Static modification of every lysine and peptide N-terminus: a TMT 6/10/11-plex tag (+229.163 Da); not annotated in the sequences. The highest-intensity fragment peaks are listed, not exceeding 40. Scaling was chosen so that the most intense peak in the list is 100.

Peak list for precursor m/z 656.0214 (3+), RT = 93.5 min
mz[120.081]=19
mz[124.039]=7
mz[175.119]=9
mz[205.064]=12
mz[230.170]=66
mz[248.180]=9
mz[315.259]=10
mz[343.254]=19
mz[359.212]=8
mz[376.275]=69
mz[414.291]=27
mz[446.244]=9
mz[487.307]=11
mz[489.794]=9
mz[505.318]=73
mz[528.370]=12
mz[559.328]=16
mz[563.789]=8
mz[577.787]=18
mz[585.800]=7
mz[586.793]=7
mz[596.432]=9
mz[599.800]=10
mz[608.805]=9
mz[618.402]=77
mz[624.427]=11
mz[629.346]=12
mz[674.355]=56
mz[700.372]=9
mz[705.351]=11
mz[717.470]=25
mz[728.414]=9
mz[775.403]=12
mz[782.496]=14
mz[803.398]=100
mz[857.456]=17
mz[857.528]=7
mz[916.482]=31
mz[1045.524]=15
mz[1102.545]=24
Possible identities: {"ESLDELEGM[Oxidation]VLEK": "99%"}
Formula: C79[13C]8H146N16[15N]2O30S
Matched intensity: 69%
Backbone bonds with an ion: 12 of 12
Protein match: Insulin-degrading enzyme (Ide, P22817)
Precursor neutral mass: 1965.042 Da
Fragment assignments:
y1 376.275
y2 505.318
y3 618.402
y4 717.470
b1 359.212
b2 446.244
b3 559.328
b4 674.355
b5 803.398
b6 916.482
b7 1045.524
b8 1102.545
y2-H2O 487.307
y6-CH4SO 857.528
a5 775.403
int GM[Oxidation] 205.064
cleaved tag 230.170

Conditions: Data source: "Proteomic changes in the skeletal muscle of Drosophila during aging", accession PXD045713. Biological source: Drosophila melanogaster. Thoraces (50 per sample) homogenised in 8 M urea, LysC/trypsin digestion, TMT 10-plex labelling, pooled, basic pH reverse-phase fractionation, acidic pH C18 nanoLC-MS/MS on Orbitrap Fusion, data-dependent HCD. Sample conditions: run type: fraction series; strain: w1118; material: thorax (skeletal muscle), male; mixed conditions: age 1 week and 8 weeks; fraction: 6. Protein digestion was performed with trypsin. The instrument was Orbitrap Fusion, and the fragmentation method was HCD.